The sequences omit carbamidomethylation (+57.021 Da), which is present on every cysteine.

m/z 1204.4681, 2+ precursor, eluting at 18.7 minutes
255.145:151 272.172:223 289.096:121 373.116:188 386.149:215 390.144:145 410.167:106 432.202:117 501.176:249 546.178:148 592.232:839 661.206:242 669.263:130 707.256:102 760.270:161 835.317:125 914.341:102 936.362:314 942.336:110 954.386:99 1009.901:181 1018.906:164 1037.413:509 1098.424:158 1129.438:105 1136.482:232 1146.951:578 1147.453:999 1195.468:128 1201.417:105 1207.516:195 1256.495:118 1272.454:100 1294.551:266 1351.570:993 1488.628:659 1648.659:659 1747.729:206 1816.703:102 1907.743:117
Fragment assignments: 255.145 y2-NH3, 272.172 y2, 289.096 CQ internal, 373.116 b3, 386.149 PCQ internal, 432.202 y3, 501.176 b4, 546.178 PCQC internal, 592.232 y4, 661.206 b5, 707.256 y5, 760.270 b6, 835.317 y6, 936.362 y7, 954.386 y16^2, 1009.901 y17-NH3^2, 1037.413 y8, 1098.424 y18^2, 1136.482 y9, 1146.951 y19^2, 1147.453 y19^2 M+1, 1195.468 p-H2O^2, 1201.417 b10, 1207.516 y10, 1272.454 b11, 1294.551 y11, 1351.570 y12, 1488.628 y13, 1648.659 y14, 1747.729 y15, 1816.703 b16, 1907.743 y16
Shortlist:
#1 DPCQCVCHGSAVTTQDCCPR: near certain
Molecular formula: C91H146N32O35S5; Mass error: -0.6 ppm; Backbone bonds with an ion: 18 of 19; Protein match: Perforin-1 (PRF1, P14222)

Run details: Source organism: Homo sapiens. Conditions of this sample: clinical group: histologically normal; time: adult; material: natural killer cells; extract: basic reversed-phase peptide fractionation; method: basic reversed-phase fractionation, LTQ Orbitrap Elite; fraction: 15. Digested with trypsin. MS/MS fragmentation: HCD.